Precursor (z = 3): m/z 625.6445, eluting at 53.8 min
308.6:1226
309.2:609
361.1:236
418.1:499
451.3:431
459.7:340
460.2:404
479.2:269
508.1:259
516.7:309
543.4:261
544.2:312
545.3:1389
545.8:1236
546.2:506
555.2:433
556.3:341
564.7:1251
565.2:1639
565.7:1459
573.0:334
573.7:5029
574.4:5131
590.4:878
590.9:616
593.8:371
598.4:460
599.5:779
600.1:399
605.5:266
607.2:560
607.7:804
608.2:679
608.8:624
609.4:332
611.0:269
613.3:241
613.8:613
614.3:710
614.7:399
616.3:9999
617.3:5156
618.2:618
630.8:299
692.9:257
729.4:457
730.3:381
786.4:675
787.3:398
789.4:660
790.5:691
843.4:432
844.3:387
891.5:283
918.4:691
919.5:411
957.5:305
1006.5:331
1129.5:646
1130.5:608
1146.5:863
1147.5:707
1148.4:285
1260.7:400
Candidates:
1) (+304.21)-SYAYENGGLPTNER - 0.99
Modifications: a TMTpro tag on the N-terminus
Elemental formula: C75[13C]7H124N20[15N]2O28
Mass error: -0.8 ppm
Bonds covered: 8 of 13
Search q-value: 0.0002
Organism: Streptomyces formicae
Order not fixed by the main ion series: S1-Y2, A3-Y4, P10-T11, N12-R14
Marked peaks:
- y5(2+), 308.6
- y3, 418.1
- b7(2+), 545.3
- b2, 555.2
- b8-18(2+), 564.7
- b8(2+), 573.7
- y5, 616.3
- y5 13C, 617.3
- b4, 789.4
- y8, 843.4
- b5, 918.4
- b5 13C, 919.5
- y9, 957.5
- b8-17, 1129.5
- b8, 1146.5
- b8 13C, 1147.5

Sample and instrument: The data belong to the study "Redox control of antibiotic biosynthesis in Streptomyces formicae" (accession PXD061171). The sample was prepared from Streptomyces formicae. Experimental condition: material: whole-cell biomass; medium: SFM agar; time: 5 days growth. Proteolytic enzyme: trypsin. Spectra were acquired by CID fragmentation; the instrument was Orbitrap Eclipse. Fragments were measured at unit resolution, so match them within 0.5 m/z.